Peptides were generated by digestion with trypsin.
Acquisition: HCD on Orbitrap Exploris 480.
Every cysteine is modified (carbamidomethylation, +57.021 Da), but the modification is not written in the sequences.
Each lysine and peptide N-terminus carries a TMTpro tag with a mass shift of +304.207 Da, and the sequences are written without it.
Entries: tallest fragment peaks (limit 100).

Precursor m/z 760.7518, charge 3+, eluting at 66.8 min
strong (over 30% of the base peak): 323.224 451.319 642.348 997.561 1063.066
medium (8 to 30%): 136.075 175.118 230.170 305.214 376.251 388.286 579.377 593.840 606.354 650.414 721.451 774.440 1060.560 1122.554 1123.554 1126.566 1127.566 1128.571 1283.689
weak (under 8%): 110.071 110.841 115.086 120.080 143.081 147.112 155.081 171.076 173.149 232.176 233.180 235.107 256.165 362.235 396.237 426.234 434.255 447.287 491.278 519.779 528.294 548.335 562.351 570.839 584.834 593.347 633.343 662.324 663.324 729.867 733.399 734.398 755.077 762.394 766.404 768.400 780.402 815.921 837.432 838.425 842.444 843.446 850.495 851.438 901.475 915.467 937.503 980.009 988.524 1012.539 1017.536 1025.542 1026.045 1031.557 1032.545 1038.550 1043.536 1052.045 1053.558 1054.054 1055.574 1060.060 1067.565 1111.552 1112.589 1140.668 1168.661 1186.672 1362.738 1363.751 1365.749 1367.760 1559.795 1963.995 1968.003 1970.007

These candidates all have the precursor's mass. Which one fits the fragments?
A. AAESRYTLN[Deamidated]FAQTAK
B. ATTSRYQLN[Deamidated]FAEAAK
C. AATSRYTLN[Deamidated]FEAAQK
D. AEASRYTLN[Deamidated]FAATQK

C fits best.

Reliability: 99%
Peak labels:
  642.348 b9++
  997.561 y6
  451.319 y1
  1283.689 b9
  305.214 whole tag
  721.451 y4
  579.377 y2
  136.075 imm Y
  650.414 y3
  774.440 b5-NH3
  376.251 b1
  1112.589 y7
  120.080 imm F
  780.402 b11++
  1055.574 b7
  1038.550 b7-NH3
  937.503 b6-NH3
  1140.668 a8
  447.287 b2
  915.467 b14++
  850.495 y5
  396.237 b5++
  815.921 b12++
  1168.661 b8
  562.351 y2-NH3
  584.834 b8++
  851.438 b13++
  548.335 b3
  755.077 precursor-NH3+++
  1559.795 b11
  528.294 b7++
  633.343 b9-H2O++
  519.779 b7-NH3++
  143.081 internal AA
  115.086 internal AA-CO